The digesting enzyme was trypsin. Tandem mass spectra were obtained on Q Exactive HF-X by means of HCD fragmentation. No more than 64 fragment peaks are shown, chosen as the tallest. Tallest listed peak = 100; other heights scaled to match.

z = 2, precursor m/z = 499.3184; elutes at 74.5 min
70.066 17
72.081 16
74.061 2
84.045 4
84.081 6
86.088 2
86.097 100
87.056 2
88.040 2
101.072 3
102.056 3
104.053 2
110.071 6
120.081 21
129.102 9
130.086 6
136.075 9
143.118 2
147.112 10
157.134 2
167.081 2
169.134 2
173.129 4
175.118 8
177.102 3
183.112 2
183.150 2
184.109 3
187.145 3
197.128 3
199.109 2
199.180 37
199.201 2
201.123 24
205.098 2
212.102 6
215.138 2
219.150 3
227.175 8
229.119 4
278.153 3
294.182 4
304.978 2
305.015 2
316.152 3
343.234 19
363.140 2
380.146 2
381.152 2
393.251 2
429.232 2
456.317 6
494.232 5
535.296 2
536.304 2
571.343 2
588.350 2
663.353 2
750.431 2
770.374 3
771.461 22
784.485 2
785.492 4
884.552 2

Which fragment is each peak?
y1 147.11
y3 343.23
y4 456.32
y5 571.34
y7 771.46
y8 884.55
b2 227.18
y1-18 129.10
y1-17 130.09
a2 199.18
int(PV-28) 169.13
int(IS-28) 173.13
int(IS-18) 183.11
int(PV) 197.13
int(IS) 201.12
int(LD) 229.12
int(SLD) 316.15
int(ISLD) 429.23
Imm-P 70.07
Imm-V 72.08
Imm-K-17 84.08
Imm-L/I 86.10
Imm-D 88.04

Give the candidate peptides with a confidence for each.
IISLDLPVK (confidence 99%)

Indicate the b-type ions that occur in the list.
b2.

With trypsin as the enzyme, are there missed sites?
No missed sites.

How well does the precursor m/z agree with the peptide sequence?
Compared with the calculated m/z (499.3182), the error amounts to +0.3 ppm.

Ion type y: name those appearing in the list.
y1, y3, y4, y5, y7 and y8.